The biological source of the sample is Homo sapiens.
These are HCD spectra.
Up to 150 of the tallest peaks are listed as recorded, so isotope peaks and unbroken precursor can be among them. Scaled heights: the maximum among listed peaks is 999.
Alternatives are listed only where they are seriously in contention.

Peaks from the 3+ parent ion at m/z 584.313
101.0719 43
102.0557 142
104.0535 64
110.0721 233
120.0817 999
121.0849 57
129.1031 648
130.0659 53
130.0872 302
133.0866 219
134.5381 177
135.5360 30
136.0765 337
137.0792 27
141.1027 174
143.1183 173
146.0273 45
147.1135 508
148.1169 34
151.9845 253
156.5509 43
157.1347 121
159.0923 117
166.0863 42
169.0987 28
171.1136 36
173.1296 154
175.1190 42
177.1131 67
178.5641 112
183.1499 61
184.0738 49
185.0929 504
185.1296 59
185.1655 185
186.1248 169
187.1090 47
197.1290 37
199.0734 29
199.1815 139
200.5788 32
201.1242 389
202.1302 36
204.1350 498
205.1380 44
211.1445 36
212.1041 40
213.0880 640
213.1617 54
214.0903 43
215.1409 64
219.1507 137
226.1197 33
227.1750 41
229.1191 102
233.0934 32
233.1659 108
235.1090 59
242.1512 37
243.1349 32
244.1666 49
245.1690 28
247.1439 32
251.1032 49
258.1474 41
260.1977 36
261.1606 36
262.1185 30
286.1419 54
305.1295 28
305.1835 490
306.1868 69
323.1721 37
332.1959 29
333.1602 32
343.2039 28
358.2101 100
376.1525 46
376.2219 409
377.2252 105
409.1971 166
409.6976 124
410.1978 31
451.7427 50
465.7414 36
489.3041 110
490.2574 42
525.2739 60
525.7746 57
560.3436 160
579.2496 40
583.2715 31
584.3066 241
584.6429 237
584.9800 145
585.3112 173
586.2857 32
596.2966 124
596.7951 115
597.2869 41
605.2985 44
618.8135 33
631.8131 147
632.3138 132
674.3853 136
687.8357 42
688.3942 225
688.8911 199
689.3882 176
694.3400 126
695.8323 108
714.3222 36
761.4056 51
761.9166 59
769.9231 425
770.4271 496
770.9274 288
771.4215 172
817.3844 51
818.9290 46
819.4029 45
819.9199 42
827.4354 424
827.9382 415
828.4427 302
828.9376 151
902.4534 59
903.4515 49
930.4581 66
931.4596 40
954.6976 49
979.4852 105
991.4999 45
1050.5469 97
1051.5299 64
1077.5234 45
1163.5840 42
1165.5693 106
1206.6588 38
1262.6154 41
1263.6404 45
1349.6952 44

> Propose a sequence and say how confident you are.
PDYGIRDLFNAIATGK (confident, 99%)

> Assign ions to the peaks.
y1 147.11, y2 204.14, y3 305.18, y4 376.22, y5 489.30, y6 560.34, y7 674.39, y13++ 688.39, y14++ 769.92, y15++ 827.44, b2 213.09, b3 376.15, b7 817.38, b7++ 409.20, b8++ 465.74, b10++ 596.30, b11 1262.62, b11++ 631.81, y1-H2O 129.10, y1-NH3 130.09, y2-H2O 186.12, y2-NH3 187.11, y4-H2O 358.21, y14-NH3++ 761.41, y15-NH3++ 818.93, a2 185.09, int(GI-CO) 143.12, int(AI-CO) 157.13, int(GI) 171.11, int(AI) 185.13, int(DL-CO) 201.12, int(DL) 229.12, int(LF-CO) 233.17, int(LF) 261.16, int(FN) 262.12, F immonium 120.08, Y immonium 136.08, F immonium isotope 121.08, Y immonium isotope 137.08, y1 isotope 148.12, y2 isotope 205.14, b2 isotope 214.09, y3 isotope 306.19, y4 isotope 377.23, b7++ isotope 409.70, b7++ 2nd isotope 410.20, b10++ isotope 596.80, b11++ isotope 632.31, y13++ isotope 688.89, y13++ 2nd isotope 689.39, y14++ isotope 770.43, y14++ 2nd isotope 770.93, y15++ isotope 827.94, y15++ 2nd isotope 828.44, y15++ 3rd isotope 828.94

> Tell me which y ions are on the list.
y1, y2, y3, y4, y5, y6, y7, y13, y14 and y15.

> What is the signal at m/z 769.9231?
That's y14++ at m/z 769.9231, in other words the last 14 residues (YGIRDLFNAIATGK), charge 2+.

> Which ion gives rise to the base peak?
The signal at m/z 120.0817 is annotated F immonium: the immonium ion of phenylalanine.

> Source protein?
Catalase (CAT, P04040), residues 258 to 273.